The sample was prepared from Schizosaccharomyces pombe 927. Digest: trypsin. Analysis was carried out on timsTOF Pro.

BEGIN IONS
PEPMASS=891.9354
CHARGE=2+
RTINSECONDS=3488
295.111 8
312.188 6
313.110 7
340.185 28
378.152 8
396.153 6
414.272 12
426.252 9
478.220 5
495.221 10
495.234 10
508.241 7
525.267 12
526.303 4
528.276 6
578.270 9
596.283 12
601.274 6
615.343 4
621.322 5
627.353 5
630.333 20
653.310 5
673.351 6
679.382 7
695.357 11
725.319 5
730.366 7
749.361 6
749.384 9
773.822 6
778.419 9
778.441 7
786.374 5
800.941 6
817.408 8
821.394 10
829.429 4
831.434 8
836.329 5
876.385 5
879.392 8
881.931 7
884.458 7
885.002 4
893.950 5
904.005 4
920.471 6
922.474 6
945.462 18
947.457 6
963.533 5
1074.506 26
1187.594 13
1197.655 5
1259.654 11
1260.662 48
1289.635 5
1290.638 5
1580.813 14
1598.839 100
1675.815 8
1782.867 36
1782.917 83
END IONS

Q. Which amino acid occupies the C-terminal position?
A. Lysine, i.e. K.

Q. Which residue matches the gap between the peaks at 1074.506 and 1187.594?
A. Gap of 113.088 observed, consistent with residue mass 113.084 for leucine or isoleucine (L/I).

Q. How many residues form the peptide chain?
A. It has 16 residues.

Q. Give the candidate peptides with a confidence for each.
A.
#1 FM[+15.9949]TVTIENSESNPAVK	0.99

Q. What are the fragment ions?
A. y4 at 414.272, y6 at 615.343, y8 at 831.434, y9 at 945.462, y10 at 1074.506, y11 at 1187.594, b2 at 295.111, b3 at 396.153, b4 at 495.221, b5 at 596.283, b3-H2O at 378.152, b5-H2O at 578.270, p at 1782.867

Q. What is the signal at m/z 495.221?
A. m/z 495.221 is labelled b4, which refers to the first 4 residues (FMTV), charge 1+.

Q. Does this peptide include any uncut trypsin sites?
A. None were missed.

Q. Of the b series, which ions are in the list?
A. b2, b3, b4 and b5.

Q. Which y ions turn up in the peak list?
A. y4, y6, y8, y9, y10 and y11.